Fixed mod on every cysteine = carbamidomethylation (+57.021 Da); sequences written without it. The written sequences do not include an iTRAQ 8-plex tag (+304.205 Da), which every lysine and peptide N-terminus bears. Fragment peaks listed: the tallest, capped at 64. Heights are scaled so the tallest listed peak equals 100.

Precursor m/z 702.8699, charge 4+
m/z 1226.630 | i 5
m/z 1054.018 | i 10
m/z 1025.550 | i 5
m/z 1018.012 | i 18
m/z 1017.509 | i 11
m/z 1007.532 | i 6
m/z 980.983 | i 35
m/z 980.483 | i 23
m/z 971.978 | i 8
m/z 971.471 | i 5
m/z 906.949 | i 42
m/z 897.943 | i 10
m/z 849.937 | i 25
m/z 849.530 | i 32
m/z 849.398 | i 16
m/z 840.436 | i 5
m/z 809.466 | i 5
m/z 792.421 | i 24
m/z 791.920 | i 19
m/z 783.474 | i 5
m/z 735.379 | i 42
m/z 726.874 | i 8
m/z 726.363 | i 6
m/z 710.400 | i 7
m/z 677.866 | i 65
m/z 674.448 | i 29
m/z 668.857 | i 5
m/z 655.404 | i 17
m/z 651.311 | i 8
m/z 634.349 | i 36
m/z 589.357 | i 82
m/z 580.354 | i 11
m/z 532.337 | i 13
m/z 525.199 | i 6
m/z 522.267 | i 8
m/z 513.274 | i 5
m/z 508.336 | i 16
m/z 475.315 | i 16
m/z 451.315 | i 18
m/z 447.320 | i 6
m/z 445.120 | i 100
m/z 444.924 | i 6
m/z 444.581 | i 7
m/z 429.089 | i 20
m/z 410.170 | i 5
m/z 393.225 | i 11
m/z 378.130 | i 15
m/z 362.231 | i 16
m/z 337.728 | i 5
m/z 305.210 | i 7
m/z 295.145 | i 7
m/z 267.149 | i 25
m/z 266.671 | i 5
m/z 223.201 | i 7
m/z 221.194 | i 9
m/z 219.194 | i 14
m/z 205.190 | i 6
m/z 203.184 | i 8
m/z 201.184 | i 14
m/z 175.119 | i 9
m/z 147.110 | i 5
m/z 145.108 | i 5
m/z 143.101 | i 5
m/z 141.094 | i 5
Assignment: GIGGIFFDDLDSPSKEEAFR
Confidence: 0.99
Formula: C113[13C]14H194N30[15N]2O39; Theoretical neutral mass: 2807.4591 Da; Precursor error: -3.1 ppm; Explained intensity: 56%; Backbone bonds with an ion: 15 of 19; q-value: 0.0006; Observed mass: 2807.450 Da; Residues the ladder does not order: P13-K15, A18-F19
Peak annotations:
* 175.119 = y1
* 267.149 = internal FF-CO
* 295.145 = internal FF
* 305.210 = tag ion
* 362.231 = b1
* 378.130 = internal FDD
* 393.225 = y3
* 410.170 = internal FFD
* 447.320 = a2
* 475.315 = b2
* 522.267 = y4
* 525.199 = internal FFDD
* 532.337 = b3
* 589.357 = b4
* 634.349 = y8^2
* 651.311 = y5
* 668.857 = y9-H2O^2
* 677.866 = y9^2
* 726.874 = y10-NH3^2
* 735.379 = y10^2
* 791.920 = y11^2
* 792.421 = y11^2 13C
* 840.436 = y12-H2O^2
* 897.943 = y13-H2O^2
* 906.949 = y13^2
* 971.471 = y14-H2O^2
* 971.978 = y14-NH3^2
* 980.483 = y14^2
* 980.983 = y14^2 13C
* 1054.018 = y15^2
* 1226.630 = b9

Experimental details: The sample material stems from Rattus rattus. Rat INS-1E insulinoma cells were treated with palmitate or thapsigargin over a time course (0, 4, 16, 24 h) in biological duplicate, each set labelled with iTRAQ 8-plex. The study maps the beta-cell proteome response to lipotoxicity and ER stress. Recorded for this sample: material: INS-1E insulinoma cells; strain: INS-1E. The protease used was trypsin. These are HCD spectra acquired on LTQ Orbitrap Velos.